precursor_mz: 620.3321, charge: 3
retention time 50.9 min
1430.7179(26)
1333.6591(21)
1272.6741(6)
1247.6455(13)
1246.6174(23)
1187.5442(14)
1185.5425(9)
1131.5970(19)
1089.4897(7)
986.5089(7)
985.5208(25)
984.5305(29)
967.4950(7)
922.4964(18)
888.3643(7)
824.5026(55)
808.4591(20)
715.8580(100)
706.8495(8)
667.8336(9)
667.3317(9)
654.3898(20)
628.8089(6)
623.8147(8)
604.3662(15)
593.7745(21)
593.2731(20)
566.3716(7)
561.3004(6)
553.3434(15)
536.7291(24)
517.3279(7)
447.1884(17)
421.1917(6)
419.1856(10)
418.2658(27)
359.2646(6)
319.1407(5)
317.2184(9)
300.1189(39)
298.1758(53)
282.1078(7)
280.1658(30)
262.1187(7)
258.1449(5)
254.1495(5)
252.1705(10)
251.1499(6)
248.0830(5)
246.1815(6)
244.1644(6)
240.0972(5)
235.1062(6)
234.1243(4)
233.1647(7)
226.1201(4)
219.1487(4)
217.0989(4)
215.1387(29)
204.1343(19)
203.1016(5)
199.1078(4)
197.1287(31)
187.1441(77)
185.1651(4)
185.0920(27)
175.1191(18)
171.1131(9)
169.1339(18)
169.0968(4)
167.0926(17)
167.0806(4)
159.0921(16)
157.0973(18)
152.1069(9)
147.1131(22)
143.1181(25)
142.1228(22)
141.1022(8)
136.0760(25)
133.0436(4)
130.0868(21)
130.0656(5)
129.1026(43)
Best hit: LTTLPSDFC(cam)GLTH(cam)LVK (90%)
Formula: C83H135N21O25S; Monoisotopic mass: 1857.9659 Da; Precursor error: +4.6 ppm; Matched intensity: 58%; Bond coverage: 12 of 15; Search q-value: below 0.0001; Protein match: Leucine-rich repeat-containing protein 59 (LRRC59, Q96AG4); Location: 51-66; Taxon: Homo sapiens; Measured neutral mass: 1857.974 Da; Order not shown by the fragments: L1-T2, T3-L4, G10-L11
Assignments:
147.1131 → y(1)
246.1815 → y(2)
359.2646 → y(3)
553.3434 → y(4)
654.3898 → y(5)
824.5026 → y(7)
984.5305 → y(8)
1131.5970 → y(9)
1246.6174 → y(10)
623.8147 → y(10)(2+)
1333.6591 → y(11)
667.3317 → y(11)(2+)
1430.7179 → y(12)
715.8580 → y(12)(2+)
215.1387 → b(2)
129.1026 → y(1)-H2O
130.0868 → y(1)-NH3
967.4950 → y(8)-NH3
706.8495 → y(12)-H2O(2+)
197.1287 → b(2)-H2O
298.1758 → b(3)-H2O
187.1441 → a(2)
143.1181 → int GL-CO
157.0973 → int PS-CO
167.0806 → int PS-H2O
171.1131 → int GL
185.0920 → int PS
203.1016 → int TT
282.1078 → int PSD-H2O
300.1189 → int PSD
447.1884 → int PSDF
133.0436 → imm C(cam)
667.8336 → y(11)(2+) 13C

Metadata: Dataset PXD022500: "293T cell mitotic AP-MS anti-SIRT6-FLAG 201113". The analysed material came from Homo sapiens. Experimental condition: strain: HEK293T; material: cells; treatment: paclitaxel (mitotic arrest); time: mitosis; medium: DMEM with 10% fetal bovine serum; extract: anti-FLAG immunoprecipitation, in-gel digest. The protease used was trypsin. Fragmentation: HCD; instrument: Q Exactive HF.